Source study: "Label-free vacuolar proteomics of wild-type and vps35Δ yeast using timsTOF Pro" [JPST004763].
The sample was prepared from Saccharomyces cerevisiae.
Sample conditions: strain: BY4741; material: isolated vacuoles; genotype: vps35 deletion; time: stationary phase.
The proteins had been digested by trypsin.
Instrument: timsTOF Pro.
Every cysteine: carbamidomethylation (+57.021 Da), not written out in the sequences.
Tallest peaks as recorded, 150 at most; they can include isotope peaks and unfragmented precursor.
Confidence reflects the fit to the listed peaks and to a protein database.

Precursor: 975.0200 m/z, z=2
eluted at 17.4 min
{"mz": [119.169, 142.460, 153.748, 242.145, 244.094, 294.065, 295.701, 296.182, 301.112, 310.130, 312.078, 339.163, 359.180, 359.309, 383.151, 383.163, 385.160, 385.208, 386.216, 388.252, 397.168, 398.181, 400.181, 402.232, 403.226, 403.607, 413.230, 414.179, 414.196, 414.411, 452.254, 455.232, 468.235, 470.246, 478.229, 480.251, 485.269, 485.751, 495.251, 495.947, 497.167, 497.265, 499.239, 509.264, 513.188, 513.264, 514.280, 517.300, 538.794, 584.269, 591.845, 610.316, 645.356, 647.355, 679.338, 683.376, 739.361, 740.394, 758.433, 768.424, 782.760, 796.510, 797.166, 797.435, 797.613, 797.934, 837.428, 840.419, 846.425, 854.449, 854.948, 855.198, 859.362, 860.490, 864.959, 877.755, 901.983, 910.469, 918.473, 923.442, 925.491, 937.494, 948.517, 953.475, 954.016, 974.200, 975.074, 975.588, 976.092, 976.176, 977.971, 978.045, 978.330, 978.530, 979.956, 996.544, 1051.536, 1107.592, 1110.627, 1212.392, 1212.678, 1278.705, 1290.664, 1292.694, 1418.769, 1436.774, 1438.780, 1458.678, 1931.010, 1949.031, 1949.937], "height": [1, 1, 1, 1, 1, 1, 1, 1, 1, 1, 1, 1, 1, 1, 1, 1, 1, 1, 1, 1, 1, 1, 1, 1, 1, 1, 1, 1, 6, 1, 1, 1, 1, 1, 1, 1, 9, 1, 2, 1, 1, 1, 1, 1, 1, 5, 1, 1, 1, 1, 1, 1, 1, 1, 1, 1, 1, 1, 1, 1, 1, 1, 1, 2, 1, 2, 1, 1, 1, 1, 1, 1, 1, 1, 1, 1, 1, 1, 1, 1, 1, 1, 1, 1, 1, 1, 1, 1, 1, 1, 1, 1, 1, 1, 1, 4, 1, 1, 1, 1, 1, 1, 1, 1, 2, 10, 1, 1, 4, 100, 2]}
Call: LQDGVPETIHTLQEAGIK
Chance of being right: 0.60
Neutral mass: 1948.025 Da
Labelled peaks:
precursor: 1949.03
y13: 1436.77
a5: 485.27
b4: 414.20
b5: 513.26
y9: 996.54
b5-H2O: 495.25
y13-H2O: 1418.77
y16++: 854.45
y6: 645.36
y5: 517.30
b4-NH3: 397.17
y16++ M+1: 854.95
y7: 758.43
y4: 388.25
b3-H2O: 339.16
b7: 739.36
y14++: 768.42
b6: 610.32
y9-H2O: 978.53
b2: 242.15
y17++: 918.47